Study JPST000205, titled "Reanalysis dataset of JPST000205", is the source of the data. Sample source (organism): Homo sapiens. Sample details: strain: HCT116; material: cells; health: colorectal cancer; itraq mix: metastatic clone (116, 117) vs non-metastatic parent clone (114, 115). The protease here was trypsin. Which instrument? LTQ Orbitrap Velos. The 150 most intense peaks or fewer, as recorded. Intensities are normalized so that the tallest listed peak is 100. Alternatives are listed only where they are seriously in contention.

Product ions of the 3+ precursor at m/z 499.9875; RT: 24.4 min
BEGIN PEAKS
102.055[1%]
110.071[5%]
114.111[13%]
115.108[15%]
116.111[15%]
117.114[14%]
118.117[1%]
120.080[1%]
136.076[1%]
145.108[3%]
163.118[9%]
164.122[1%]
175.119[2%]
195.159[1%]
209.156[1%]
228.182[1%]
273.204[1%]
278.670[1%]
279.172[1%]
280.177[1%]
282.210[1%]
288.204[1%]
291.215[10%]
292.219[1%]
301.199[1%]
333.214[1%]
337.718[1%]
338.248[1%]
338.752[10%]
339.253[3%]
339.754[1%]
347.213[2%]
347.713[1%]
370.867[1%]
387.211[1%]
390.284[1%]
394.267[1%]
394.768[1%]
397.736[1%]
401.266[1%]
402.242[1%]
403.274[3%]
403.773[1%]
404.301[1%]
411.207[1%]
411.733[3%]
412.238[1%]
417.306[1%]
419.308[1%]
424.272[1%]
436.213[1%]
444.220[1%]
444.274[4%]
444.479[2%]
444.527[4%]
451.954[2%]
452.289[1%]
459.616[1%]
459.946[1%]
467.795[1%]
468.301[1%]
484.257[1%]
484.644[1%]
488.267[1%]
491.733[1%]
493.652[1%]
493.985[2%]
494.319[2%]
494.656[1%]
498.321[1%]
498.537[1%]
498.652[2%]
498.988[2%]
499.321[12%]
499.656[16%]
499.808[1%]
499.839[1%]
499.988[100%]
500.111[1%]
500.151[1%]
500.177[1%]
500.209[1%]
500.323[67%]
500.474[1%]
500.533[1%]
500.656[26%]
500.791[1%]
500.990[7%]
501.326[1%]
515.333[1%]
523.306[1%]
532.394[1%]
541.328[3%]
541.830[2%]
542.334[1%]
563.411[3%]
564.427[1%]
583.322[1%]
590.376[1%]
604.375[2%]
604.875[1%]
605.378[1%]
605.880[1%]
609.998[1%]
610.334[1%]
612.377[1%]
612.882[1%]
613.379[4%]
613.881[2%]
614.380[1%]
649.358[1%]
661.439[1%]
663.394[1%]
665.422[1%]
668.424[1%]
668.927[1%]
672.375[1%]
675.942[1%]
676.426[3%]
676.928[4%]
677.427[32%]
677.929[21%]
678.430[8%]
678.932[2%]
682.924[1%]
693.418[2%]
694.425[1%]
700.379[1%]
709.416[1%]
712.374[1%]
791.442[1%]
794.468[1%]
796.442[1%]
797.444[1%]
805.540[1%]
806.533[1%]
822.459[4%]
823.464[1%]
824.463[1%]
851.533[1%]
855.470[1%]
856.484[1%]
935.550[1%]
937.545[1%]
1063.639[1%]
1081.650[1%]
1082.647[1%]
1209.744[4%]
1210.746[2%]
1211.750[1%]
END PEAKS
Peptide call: (itraq4)-K(itraq4)FEEIK(itraq4)K(itraq4) (0.99)
Modified residues: an iTRAQ 4-plex tag on the N-terminus, an iTRAQ 4-plex tag on K1, an iTRAQ 4-plex tag on K6 and an iTRAQ 4-plex tag on K7
Elemental formula: C59[13C]12H120N14[15N]4O16
Precursor error: -0.5 ppm
Backbone bonds with an ion: 6 of 6
Source protein: NF-X1-type zinc finger protein NFXL1 (NFXL1, Q6ZNB6)
Protein positions: 85-91
Protein's organism: Homo sapiens
Order taken from the database: none
Identified fragments: y1 at 291.215, y2 at 563.411, y2++ at 282.210, y3++ at 338.752, y4 at 805.540, y4++ at 403.274, y5++ at 467.795, y6 at 1081.650, y6++ at 541.328, b1 at 417.306, b1++ at 209.156, b3 at 693.418, b3++ at 347.213, b4 at 822.459, b4++ at 411.733, b5 at 935.550, b6++ at 604.375, y1-H2O at 273.204, y4-H2O++ at 394.267, y6-H2O at 1063.639, a3 at 665.422, a4 at 794.468, precursor-H2O+++ at 493.985, precursor+++ at 499.988, int. EIK(itraq4) at 515.333, Imm-E at 102.055, Imm-F at 120.080, intact tag at 145.108, tag reporter at 114.111, tag reporter at 115.108, tag reporter at 116.111, tag reporter at 117.114, tag reporter iso1 at 118.117, y1 iso1 at 292.219, y3++ iso1 at 339.253, y3++ iso2 at 339.754, b3++ iso1 at 347.713, y4-H2O++ iso1 at 394.768, y4++ iso1 at 403.773, b4++ iso1 at 412.238, y5++ iso1 at 468.301, precursor-H2O+++ iso1 at 494.319, precursor-H2O+++ iso2 at 494.656, y6++ iso1 at 541.830, y6++ iso2 at 542.334, b6++ iso1 at 604.875, b6++ iso2 at 605.378, b6++ iso3 at 605.880, b3 iso1 at 694.425, b4 iso1 at 823.464, b4 iso2 at 824.463, y6 iso1 at 1082.647